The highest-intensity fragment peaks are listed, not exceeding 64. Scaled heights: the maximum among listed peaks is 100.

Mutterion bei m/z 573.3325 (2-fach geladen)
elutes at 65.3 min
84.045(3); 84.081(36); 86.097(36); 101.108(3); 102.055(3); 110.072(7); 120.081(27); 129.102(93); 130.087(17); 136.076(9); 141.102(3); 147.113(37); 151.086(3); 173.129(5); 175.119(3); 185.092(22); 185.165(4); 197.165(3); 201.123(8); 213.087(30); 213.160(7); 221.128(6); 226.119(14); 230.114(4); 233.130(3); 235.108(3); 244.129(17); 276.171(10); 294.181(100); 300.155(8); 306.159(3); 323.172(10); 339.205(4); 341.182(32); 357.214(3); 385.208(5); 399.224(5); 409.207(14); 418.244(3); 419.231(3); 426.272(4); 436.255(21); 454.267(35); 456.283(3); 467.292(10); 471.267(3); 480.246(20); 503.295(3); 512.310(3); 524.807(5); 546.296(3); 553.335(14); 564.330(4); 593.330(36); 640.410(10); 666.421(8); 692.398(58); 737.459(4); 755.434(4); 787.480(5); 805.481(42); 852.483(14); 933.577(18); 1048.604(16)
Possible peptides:
* PDKLVLADFK (99%)
Mods: none; Molecular formula: C54H88N12O15; Theoretical neutral mass: 1144.6492 Da; Intensity explained: 87%; Source protein: 3-hexulose-6-phosphate synthase (SAMN05192545_1345, A0ABY0UBX5); Position in protein: 53-62; Termini: one end was not made by the enzyme
Peak annotations:
- 84.081: imm(K-NH3)
- 86.097: imm(L/I)
- 101.108: imm(K)
- 120.081: imm(F)
- 129.102: y1-H2O
- 130.087: y1-NH3
- 147.113: y1
- 185.092: a2
- 185.165: internal LV-CO
- 213.087: b2
- 213.160: internal LV
- 244.129: internal DK
- 276.171: y2-H2O
- 294.181: y2
- 300.155: internal LAD
- 323.172: b3-H2O
- 341.182: b3
- 357.214: internal DKL
- 399.224: internal VLAD
- 409.207: y3
- 426.272: a4
- 436.255: b4-H2O
- 454.267: b4
- 456.283: internal DKLV
- 467.292: y8 2+
- 480.246: y4
- 524.807: y9 2+
- 553.335: b5
- 564.330: parent-H2O 2+
- 593.330: y5
- 666.421: b6
- 692.398: y6
- 737.459: b7
- 805.481: y7
- 852.483: b8
- 933.577: y8
- 1048.604: y9

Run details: The biological source of the sample is Maribacter sp. MAR_2009_72. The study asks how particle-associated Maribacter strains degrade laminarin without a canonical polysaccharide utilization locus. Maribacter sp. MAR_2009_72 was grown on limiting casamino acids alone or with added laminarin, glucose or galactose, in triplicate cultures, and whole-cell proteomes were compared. Sample conditions: strain: MAR_2009_72 (DSM 29384); material: cells; medium: HaHa_100V with 0.3 g/L casamino acids; treatment: galactose; dose: 2 g/L; time: harvest at OD600 0.25. Protease used: trypsin. Instrument = Q Exactive HF; fragmentation = HCD.